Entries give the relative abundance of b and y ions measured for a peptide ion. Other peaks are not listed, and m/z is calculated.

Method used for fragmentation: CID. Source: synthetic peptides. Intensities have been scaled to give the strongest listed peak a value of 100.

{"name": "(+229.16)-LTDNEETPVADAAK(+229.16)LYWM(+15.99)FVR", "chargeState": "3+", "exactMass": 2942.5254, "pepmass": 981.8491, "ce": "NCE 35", "masses": [559.329, 765.429, 802.414, 917.434, 931.457, 956.521, 957.515, 1014.057, 1032.505, 1071.566, 1095.588, 1193.109, 1301.146, 1385.214, 1414.690], "heights": [71, 100, 14, 14, 29, 14, 29, 14, 29, 14, 29, 71, 29, 14, 71], "assignment": ["b3+", "y10++", "b5+", "y6+", "b6+", "y14++", "b14++", "b15++", "b7+", "y16++", "b16++", "y18++", "y20++", "b20++", "b11+"]}

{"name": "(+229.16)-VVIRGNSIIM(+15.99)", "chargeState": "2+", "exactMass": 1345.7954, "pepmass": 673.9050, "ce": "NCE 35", "masses": [279.137, 329.239, 377.760, 428.307, 434.782, 460.255, 478.298, 479.253, 509.789, 534.840, 541.391, 591.382, 593.296, 650.318, 697.492, 806.419, 868.557, 919.503, 955.589, 1018.571, 1068.673, 1181.757], "heights": [5, 14, 1, 6, 4, 3, 8, 2, 2, 35, 5, 100, 4, 4, 4, 2, 2, 4, 4, 15, 13, 7], "assignment": ["y2+", "b1+", "b5++", "b2+", "b6++", "y8++", "b7++", "y4+", "y9++", "b8++", "b3+", "b9++", "y5+", "y6+", "b4+", "y7+", "b6+", "y8+", "b7+", "y9+", "b8+", "b9+"]}

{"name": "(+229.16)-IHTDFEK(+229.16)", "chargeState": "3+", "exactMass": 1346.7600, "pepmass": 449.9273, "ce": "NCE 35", "masses": [240.660, 291.184, 326.697, 343.254, 348.698, 376.276, 422.232, 434.734, 480.313, 486.753, 503.264, 505.318, 581.361, 652.387, 696.388, 767.414, 843.456], "heights": [9, 15, 17, 6, 100, 46, 27, 10, 29, 24, 2, 43, 4, 47, 8, 11, 1], "assignment": ["b2++", "b3++", "y3++", "b1+", "b4++", "y1+", "b5++", "y5++", "b2+", "b6++", "y6++", "y2+", "b3+", "y3+", "b4+", "y4+", "b5+"]}

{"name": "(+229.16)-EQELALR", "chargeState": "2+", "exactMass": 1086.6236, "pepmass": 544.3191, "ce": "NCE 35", "masses": [175.119, 288.203, 301.187, 359.240, 365.216, 472.324, 487.271, 601.367, 616.314, 729.425, 800.435, 913.519], "heights": [28, 3, 4, 26, 7, 70, 11, 6, 84, 69, 100, 60], "assignment": ["y1+", "y2+", "y5++", "y3+", "y6++", "y4+", "b2+", "y5+", "b3+", "y6+", "b5+", "b6+"]}

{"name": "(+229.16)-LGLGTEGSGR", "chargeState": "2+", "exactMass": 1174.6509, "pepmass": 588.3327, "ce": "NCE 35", "masses": [175.119, 232.140, 319.172, 343.254, 376.194, 400.276, 505.237, 513.360, 570.381, 606.284, 663.306, 671.429, 776.390, 800.472, 833.411, 857.493, 944.525, 1001.547], "heights": [4, 2, 2, 35, 89, 29, 6, 40, 42, 7, 45, 27, 16, 92, 100, 20, 20, 24], "assignment": ["y1+", "y2+", "y3+", "b1+", "y4+", "b2+", "y5+", "b3+", "b4+", "y6+", "y7+", "b5+", "y8+", "b6+", "y9+", "b7+", "b8+", "b9+"]}

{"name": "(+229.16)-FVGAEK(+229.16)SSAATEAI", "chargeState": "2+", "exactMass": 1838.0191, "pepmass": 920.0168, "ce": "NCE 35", "masses": [377.239, 476.307, 533.328, 575.304, 589.353, 604.366, 618.338, 632.869, 662.336, 668.387, 731.901, 733.408, 749.368, 754.430, 818.951, 854.470, 1090.666, 1106.625, 1177.698, 1235.668, 1306.705, 1335.767, 1363.727, 1462.795], "heights": [3, 2, 2, 1, 3, 2, 1, 5, 1, 8, 2, 4, 1, 3, 100, 3, 2, 2, 1, 1, 1, 1, 3, 2], "assignment": ["b1+", "b2+", "b3+", "y6+", "b7++", "b4+", "y10++", "b8++", "y7+", "b9++", "y13++", "b5+", "y8+", "b11++", "b12++", "b13++", "b6+", "y9+", "b7+", "y10+", "y11+", "b9+", "y12+", "y13+"]}

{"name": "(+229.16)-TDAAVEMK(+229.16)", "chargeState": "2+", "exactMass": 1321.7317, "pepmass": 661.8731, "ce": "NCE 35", "masses": [331.218, 376.276, 446.245, 507.316, 517.282, 588.319, 636.359, 687.387, 735.427, 806.464, 816.430, 877.501, 947.471, 992.528], "heights": [9, 27, 100, 61, 28, 49, 41, 32, 32, 27, 56, 100, 17, 24], "assignment": ["b1+", "y1+", "b2+", "y2+", "b3+", "b4+", "y3+", "b5+", "y4+", "y5+", "b6+", "y6+", "b7+", "y7+"]}

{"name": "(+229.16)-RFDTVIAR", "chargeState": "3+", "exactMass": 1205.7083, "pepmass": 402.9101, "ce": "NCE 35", "masses": [175.119, 193.639, 229.658, 246.156, 267.173, 324.687, 337.695, 359.240, 375.211, 386.271, 411.229, 424.745, 458.309, 481.287, 516.806, 559.356], "heights": [5, 3, 2, 5, 1, 100, 1, 17, 7, 10, 2, 5, 7, 16, 11, 45], "assignment": ["y1+", "b1++", "y4++", "y2+", "b2++", "b3++", "y6++", "y3+", "b4++", "b1+", "y7++", "b5++", "y4+", "b6++", "b7++", "y5+"]}

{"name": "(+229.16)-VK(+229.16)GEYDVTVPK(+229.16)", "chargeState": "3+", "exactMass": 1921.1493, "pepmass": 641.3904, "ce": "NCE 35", "masses": [237.168, 329.239, 343.752, 376.276, 436.784, 473.328, 518.316, 572.397, 575.829, 625.363, 673.445, 675.887, 725.421, 772.513, 773.948, 797.466, 887.540, 1050.603, 1150.651, 1449.835], "heights": [1, 1, 1, 5, 9, 75, 5, 6, 100, 28, 10, 49, 31, 16, 7, 4, 2, 2, 1, 2], "assignment": ["y2++", "b1+", "b2++", "y1+", "b4++", "y2+", "b5++", "y3+", "b6++", "b7++", "y4+", "b8++", "b9++", "y5+", "b10++", "y10++", "y6+", "y7+", "b6+", "b9+"]}